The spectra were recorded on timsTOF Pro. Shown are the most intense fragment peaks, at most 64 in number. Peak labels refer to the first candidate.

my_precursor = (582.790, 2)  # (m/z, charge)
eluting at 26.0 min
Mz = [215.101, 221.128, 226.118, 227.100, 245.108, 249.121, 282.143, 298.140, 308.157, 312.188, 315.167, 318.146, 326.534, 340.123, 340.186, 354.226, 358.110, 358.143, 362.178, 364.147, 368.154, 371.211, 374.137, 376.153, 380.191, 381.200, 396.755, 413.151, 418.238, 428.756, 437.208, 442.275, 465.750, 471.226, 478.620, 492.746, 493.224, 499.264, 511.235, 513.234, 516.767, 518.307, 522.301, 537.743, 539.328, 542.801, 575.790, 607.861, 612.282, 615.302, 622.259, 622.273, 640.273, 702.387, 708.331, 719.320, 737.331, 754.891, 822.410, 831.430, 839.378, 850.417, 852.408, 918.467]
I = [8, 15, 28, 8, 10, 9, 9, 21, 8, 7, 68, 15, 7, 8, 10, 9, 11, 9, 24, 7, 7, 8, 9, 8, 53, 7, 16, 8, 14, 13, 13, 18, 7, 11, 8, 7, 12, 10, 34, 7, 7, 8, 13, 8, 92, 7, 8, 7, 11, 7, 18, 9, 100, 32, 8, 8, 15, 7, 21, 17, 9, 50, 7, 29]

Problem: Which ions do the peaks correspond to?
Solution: 315.17 y_3; 380.19 b_3; 511.24 b_4; 640.27 b_5; 737.33 b_6; 850.42 b_7; 298.14 y_3-NH3; 362.18 b_3-H2O; 493.22 b_4-H2O; 622.26 b_5-H2O; 719.32 b_6-H2O; 612.28 a_5; 340.19 EPL internal; 358.14 MEP internal; 471.23 LMEP internal

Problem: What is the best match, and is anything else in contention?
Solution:
- EHLMEPLPQA (confidence 0.99)

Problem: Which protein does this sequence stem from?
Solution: NADPH-dependent aldehyde reductase 1, chloroplastic-like (LOC101505375, A0A1S2YP40, Cicer arietinum), residues 20 to 29.

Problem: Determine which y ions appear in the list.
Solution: y3.

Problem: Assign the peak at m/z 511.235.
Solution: m/z 511.235 is due to b_4, that is, the first 4 residues (EHLM), charge 1+.

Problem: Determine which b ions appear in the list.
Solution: b3, b4, b5, b6 and b7.